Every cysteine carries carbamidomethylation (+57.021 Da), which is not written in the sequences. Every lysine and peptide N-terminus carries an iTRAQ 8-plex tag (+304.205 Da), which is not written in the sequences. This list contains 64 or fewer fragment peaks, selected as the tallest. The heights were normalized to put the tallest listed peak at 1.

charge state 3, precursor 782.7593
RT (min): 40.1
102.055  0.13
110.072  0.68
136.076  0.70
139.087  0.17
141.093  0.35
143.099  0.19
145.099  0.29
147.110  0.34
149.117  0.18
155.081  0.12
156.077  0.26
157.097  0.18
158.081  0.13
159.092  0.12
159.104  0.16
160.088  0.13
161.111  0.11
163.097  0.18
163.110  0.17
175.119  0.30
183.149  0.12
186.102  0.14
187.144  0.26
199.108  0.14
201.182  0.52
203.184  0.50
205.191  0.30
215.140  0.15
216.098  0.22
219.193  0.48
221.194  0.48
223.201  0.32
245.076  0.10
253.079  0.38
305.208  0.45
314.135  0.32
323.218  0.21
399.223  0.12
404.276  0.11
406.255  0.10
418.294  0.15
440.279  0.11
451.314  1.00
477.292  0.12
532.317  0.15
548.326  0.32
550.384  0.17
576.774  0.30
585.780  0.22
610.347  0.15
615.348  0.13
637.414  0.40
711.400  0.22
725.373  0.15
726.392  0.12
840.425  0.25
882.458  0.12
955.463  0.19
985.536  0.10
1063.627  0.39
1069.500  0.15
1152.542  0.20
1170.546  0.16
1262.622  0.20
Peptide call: TAAYEDNTLPTDISVK, confident
Modifications: only the fixed ones; Monoisotopic mass: 2345.2576 Da; Mass error: -0.6 ppm; Explained intensity: 32%; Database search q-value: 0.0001; Neutral mass: 2345.256 Da; Specificity: one end was not made by the enzyme
Fragment ions: y(1) at 451.314 | y(2) at 550.384 | y(3) at 637.414 | y(7) at 1063.627 | y(7)^2 at 532.317 | b(1) at 406.255 | b(2) at 477.292 | b(3) at 548.326 | b(4) at 711.400 | b(5) at 840.425 | b(6) at 955.463 | b(7) at 1069.500 | b(8) at 1170.546 | b(8)-H2O at 1152.542 | Imm-E at 102.055 | Imm-Y at 136.076 | tag ion at 305.208

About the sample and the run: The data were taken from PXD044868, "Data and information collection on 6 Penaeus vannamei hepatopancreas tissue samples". The sample was obtained from Penaeus vannamei. Shrimp (Penaeus vannamei) were injected with dsRNA against interferon regulatory factor (PvIRF) or control EGFP dsRNA, then infected with white spot syndrome virus 12 h later. Hepatopancreas was collected 12 h after infection, pooled into three subgroups per group, and profiled by iTRAQ quantitative proteomics. The sample: material: hepatopancreas; treatment: white spot syndrome virus infection; time: 12 h post infection. The digest was prepared with trypsin. Instrument for these spectra: Q Exactive HF.